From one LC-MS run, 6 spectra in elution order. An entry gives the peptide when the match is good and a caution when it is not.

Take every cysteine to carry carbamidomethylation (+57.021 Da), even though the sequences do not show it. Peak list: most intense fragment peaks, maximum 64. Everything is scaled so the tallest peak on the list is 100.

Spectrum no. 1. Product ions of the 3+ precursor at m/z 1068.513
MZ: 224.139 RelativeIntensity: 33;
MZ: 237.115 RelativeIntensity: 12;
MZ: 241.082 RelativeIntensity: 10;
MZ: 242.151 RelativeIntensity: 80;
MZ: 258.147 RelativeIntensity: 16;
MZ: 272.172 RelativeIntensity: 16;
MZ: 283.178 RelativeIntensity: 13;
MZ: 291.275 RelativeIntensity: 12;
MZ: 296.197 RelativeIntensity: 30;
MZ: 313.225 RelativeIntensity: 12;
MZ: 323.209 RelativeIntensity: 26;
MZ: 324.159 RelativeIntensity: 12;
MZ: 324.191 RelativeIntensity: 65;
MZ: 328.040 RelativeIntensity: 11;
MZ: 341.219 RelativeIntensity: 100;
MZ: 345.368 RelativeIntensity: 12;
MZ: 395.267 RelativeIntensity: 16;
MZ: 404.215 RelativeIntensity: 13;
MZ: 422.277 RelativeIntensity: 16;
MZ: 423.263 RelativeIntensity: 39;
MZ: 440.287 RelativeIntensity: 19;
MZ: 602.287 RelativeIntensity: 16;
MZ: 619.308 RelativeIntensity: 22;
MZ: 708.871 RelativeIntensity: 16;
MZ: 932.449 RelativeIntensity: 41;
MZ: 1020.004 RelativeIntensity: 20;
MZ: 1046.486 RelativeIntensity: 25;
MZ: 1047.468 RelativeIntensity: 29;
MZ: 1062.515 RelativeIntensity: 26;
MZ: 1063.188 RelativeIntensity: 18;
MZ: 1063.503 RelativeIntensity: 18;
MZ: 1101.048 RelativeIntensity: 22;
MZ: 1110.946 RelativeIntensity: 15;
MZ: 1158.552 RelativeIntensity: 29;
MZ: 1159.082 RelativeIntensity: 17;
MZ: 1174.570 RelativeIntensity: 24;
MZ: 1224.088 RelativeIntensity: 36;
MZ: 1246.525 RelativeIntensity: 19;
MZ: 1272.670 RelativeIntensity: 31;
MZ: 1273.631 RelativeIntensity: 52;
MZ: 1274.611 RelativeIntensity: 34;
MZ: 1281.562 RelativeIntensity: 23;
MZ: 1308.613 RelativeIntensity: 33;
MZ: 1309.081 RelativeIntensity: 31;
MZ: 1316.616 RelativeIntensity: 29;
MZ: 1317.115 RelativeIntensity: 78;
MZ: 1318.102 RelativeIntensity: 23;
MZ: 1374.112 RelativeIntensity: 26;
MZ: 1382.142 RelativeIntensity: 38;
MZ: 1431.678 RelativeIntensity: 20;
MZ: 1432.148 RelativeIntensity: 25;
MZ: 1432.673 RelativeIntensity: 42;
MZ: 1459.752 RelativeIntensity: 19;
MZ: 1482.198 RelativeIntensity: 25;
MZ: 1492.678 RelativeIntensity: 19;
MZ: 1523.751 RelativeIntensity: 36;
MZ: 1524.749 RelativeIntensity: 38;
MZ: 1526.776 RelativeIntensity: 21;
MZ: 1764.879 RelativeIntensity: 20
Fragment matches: {"404.215": "y3", "619.308": "y5", "932.449": "y8", "1047.468": "y9", "1274.611": "y11", "1524.749": "y13", "1020.004": "y18(2+)", "1158.552": "y20(2+)", "1224.088": "y21(2+)", "1317.115": "y23(2+)", "1432.148": "y25(2+)", "242.151": "b2", "341.219": "b3", "440.287": "b4", "258.147": "y2-17", "602.287": "y5-17", "1308.613": "y23-17(2+)", "1374.112": "y24-17(2+)", "224.139": "b2-18", "323.209": "b3-18", "324.191": "b3-17", "422.277": "b4-18", "423.263": "b4-17", "313.225": "a3", "1062.515": "prec-18(3+)"}
Candidates, best first:
  QLVVMGEMNYGENTIHININ(deam)GQQSQEQK [0.60]
  QLVVMGEMNYGENTIHIN(deam)INGQQSQEQK [0.15]
  QLVVMGEMNYGEN(deam)TIHININGQQSQEQK [0.05]
  QLVVMGEMN(deam)YGENTIHININGQQSQEQK [0.05]

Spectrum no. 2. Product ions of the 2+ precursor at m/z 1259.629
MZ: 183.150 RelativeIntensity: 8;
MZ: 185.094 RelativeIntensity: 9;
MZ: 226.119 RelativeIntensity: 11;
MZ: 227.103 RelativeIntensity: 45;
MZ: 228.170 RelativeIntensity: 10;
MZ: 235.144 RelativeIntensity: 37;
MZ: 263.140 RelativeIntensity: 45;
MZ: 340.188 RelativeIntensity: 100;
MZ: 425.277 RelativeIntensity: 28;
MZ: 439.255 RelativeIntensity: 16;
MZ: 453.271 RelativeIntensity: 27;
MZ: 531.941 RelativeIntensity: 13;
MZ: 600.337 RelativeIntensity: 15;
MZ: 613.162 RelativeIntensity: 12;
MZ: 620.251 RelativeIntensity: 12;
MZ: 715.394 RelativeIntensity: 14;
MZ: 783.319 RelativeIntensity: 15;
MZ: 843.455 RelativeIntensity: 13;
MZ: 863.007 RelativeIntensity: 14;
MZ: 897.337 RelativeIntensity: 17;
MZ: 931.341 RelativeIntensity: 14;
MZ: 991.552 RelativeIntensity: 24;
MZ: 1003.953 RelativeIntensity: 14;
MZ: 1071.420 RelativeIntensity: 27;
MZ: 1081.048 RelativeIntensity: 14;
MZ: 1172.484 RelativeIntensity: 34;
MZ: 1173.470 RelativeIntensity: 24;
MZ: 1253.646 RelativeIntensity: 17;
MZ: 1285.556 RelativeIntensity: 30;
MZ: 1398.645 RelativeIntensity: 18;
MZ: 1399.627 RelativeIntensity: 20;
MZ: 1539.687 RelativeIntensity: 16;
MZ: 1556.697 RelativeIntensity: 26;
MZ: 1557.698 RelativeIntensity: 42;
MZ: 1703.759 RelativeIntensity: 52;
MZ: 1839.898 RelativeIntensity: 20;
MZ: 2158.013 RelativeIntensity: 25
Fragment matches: {"620.251": "y5", "783.319": "y6", "1071.420": "y9", "1172.484": "y10", "1285.556": "y11", "1398.645": "y12", "1556.697": "y14", "1703.759": "y15", "263.140": "b2", "1539.687": "y14-17", "235.144": "a2", "340.188": "internal PEL", "439.255": "internal VPEL", "453.271": "internal PELI", "600.337": "internal PELIF", "1557.698": "y14 13C"}
Candidates, best first:
  VYVPELIFGTLLTSSNYNDDEK selected as M+1 [0.90]
Monoisotopic mass: 2516.2323 Da
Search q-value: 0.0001
Order not fixed by the main ion series: V1-Y2, V3-I7, G9-T10, S14-N16, N18-K22

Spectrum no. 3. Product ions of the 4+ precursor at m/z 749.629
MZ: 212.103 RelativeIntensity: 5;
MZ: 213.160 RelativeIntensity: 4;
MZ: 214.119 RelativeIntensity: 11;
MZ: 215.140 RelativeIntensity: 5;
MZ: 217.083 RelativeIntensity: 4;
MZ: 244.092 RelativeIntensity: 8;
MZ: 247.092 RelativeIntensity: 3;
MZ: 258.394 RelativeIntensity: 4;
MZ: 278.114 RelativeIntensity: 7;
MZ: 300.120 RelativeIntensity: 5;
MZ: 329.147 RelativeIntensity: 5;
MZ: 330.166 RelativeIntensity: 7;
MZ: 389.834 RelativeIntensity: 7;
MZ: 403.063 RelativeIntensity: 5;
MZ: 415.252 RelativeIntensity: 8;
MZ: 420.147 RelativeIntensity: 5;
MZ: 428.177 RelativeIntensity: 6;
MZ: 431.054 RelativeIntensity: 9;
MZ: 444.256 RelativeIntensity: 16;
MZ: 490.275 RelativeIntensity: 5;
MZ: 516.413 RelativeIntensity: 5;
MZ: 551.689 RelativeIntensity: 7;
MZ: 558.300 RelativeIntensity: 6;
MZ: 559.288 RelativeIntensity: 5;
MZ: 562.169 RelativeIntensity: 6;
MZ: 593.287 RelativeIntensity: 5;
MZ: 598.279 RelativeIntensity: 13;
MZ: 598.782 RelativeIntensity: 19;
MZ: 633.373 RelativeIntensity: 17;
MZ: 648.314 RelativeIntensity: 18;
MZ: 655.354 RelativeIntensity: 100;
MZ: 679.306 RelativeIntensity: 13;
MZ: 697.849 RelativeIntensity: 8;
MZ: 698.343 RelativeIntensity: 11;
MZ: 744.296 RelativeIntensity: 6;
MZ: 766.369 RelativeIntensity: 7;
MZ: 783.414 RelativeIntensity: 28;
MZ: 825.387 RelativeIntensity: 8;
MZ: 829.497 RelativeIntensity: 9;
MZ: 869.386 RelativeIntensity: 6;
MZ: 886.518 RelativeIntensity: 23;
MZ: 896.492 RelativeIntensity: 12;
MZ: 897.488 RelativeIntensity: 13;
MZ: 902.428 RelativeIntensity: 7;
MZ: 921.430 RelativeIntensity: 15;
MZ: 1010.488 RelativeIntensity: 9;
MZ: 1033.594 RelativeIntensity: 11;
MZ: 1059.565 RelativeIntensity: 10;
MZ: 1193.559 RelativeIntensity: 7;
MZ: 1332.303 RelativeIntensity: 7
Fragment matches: {"444.256": "y4", "558.300": "y5", "655.354": "y6", "783.414": "y7", "896.492": "y8", "1059.565": "y9", "766.369": "y14(2+)", "214.119": "b2", "329.147": "b3", "921.430": "b8", "330.166": "internal ITD", "897.488": "y8 13C"}
Candidates, best first:
  NVDTTYNLITDLVAGTNEYLQPNPATR selected as M+2 [0.85]
Monoisotopic mass: 2992.4778 Da
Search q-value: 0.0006
Order not fixed by the main ion series: N1-V2, T4-L8, I9-V13, A14-E18, P24-R27

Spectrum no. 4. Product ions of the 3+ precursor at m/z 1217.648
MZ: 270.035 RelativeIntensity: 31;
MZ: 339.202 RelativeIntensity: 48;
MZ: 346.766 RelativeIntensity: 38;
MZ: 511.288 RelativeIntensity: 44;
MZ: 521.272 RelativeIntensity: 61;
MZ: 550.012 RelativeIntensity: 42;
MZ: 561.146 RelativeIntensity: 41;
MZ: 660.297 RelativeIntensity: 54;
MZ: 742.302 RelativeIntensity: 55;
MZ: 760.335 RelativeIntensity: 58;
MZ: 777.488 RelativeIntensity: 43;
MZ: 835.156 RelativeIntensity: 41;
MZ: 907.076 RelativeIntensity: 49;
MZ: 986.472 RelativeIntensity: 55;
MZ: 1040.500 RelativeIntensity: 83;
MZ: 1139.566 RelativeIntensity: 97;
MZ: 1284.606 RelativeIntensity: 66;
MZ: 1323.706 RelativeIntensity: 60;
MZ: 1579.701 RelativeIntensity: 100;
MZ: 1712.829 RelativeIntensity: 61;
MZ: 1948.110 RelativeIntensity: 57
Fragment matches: {"521.272": "y4", "1040.500": "y8", "1139.566": "y9", "1323.706": "y11", "1712.829": "y15", "339.202": "internal PLQ", "660.297": "internal PFSDNV"}
Candidates, best first:
  TQISIVPFSDNVIAPLQLSSSQLAVDQYLTSWK selected as M+2 [0.55]

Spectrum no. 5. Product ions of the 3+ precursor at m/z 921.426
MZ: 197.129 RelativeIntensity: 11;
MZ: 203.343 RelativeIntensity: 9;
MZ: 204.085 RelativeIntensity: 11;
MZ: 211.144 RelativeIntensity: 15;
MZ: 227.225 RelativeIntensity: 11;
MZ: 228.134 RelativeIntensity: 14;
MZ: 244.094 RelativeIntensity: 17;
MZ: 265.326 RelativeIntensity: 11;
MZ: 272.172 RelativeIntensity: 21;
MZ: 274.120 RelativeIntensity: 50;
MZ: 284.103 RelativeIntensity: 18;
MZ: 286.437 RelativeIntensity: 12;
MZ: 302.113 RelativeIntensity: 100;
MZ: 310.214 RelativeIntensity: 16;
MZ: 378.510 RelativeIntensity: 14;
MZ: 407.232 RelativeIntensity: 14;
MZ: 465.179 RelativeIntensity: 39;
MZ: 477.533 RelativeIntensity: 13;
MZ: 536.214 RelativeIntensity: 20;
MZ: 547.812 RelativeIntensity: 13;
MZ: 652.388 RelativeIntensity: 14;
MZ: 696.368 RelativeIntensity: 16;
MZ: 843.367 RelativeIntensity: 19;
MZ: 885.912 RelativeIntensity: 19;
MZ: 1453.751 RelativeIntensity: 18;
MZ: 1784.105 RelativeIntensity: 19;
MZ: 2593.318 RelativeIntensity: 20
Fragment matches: {"407.232": "y3", "843.367": "y6", "302.113": "b2", "465.179": "b3", "536.214": "b4", "284.103": "b2-18", "274.120": "a2", "211.144": "internal PI", "228.134": "internal LN", "310.214": "internal PIV"}
Candidates, best first:
  DWYAPIVADAEAGFGGALNCFELM(ox)K selected as M+1 [0.30]
  DWYAPIVADAEAGFGGALN(deam)CFELM(ox)K [0.30]

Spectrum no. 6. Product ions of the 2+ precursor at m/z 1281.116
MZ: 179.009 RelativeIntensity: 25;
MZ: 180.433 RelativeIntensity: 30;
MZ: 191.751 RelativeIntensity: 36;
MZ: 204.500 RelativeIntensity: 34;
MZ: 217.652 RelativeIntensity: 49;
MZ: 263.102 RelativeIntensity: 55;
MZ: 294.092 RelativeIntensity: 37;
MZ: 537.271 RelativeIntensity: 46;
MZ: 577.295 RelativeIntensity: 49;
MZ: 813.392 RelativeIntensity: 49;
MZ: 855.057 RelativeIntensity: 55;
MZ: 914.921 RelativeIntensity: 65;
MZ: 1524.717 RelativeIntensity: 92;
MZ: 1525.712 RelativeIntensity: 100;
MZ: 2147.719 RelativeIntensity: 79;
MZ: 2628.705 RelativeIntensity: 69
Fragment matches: {"577.295": "y5", "1524.717": "y14", "263.102": "b2", "1525.712": "y14 13C"}
Candidates, best first:
  DFLQSFAGGLPGIDEAMSFGEMIK selected as M+1 [0.60]

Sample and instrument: enzyme=trypsin. Spectra were acquired by HCD fragmentation.